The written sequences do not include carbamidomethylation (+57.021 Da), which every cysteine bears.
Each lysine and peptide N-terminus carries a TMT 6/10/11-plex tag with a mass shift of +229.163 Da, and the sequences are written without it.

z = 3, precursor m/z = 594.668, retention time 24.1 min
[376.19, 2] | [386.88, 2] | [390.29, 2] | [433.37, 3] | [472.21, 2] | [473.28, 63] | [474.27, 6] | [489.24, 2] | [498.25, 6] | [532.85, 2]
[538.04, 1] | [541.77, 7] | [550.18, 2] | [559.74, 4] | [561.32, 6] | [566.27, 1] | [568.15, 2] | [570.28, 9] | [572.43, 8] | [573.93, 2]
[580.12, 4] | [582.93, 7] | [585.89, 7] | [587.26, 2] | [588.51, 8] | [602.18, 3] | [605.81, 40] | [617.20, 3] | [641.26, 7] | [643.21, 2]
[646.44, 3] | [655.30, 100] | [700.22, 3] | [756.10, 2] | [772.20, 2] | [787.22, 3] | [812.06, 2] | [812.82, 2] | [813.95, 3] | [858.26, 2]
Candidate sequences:
1. NGHLQSESGAVPK, probability 99%
PTMs: only the fixed ones
Molecular formula: C71[13C]8H130N20[15N]2O24
Calculated monoisotopic mass: 1780.9837 Da
Explained intensity: 75%
Bonds covered: 5 of 12
Protein match: Spastin (Spast, Q9QYY8)
Observed mass: 1780.982 Da
Fragment assignments:
[376.19, 2] "none" | [386.88, 2] "none" | [390.29, 2] "none" | [433.37, 3] "none" | [472.21, 2] "none" | [473.28, 63] "y2" | [474.27, 6] "y2 isotope" | [489.24, 2] "none" | [498.25, 6] "b7 2+" | [532.85, 2] "none"
[538.04, 1] "none" | [541.77, 7] "b8 2+" | [550.18, 2] "none" | [559.74, 4] "none" | [561.32, 6] "none" | [566.27, 1] "none" | [568.15, 2] "none" | [570.28, 9] "b9 2+" | [572.43, 8] "y3" | [573.93, 2] "none"
[580.12, 4] "none" | [582.93, 7] "none" | [585.89, 7] "none" | [587.26, 2] "none" | [588.51, 8] "precursor-H2O 3+" | [602.18, 3] "none" | [605.81, 40] "b10 2+" | [617.20, 3] "none" | [641.26, 7] "none" | [643.21, 2] "none"
[646.44, 3] "none" | [655.30, 100] "b11 2+" | [700.22, 3] "y5" | [756.10, 2] "none" | [772.20, 2] "none" | [787.22, 3] "none" | [812.06, 2] "none" | [812.82, 2] "none" | [813.95, 3] "none" | [858.26, 2] "none"

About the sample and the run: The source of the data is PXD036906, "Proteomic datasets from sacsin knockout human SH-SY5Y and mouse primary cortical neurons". The sample is from Mus musculus. Proteolytic enzyme: trypsin. For these spectra the fragmentation method was CID. Fragments were measured at unit resolution, so match them within 0.5 m/z.